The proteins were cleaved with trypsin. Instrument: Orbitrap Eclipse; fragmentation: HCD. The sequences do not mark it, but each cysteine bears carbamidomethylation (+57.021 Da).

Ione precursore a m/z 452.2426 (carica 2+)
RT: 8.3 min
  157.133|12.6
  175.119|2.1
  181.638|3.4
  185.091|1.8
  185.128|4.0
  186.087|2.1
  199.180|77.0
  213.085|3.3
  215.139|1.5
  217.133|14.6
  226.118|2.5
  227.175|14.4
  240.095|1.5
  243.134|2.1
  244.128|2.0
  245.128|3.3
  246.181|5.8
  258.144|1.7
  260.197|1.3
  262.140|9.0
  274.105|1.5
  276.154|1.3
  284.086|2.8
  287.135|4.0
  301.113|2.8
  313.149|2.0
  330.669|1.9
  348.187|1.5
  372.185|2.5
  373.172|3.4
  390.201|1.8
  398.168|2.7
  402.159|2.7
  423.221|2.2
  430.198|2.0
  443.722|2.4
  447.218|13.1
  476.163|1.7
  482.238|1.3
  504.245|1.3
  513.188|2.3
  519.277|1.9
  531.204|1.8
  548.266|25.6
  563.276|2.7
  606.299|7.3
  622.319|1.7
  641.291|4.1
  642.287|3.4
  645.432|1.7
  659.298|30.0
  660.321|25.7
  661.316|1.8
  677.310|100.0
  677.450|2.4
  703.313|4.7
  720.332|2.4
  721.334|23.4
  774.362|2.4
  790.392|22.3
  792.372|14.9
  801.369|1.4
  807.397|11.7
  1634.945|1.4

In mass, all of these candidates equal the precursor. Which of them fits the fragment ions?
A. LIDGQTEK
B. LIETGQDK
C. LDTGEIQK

Which one? B, LIETGQDK.

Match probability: 99%
Fragment ions: 186.087 -> internal-GQ, 199.180 -> a2, 215.139 -> internal-IE-CO, 227.175 -> b2, 243.134 -> internal-IE, 244.128 -> y2-H2O, 262.140 -> y2, 287.135 -> internal-TGQ, 301.113 -> internal-GQD, 372.185 -> y3-H2O, 373.172 -> y3-NH3, 390.201 -> y3, 402.159 -> internal-TGQD, 447.218 -> y4, 548.266 -> y5, 659.298 -> y6-H2O, 677.310 -> y6, 790.392 -> y7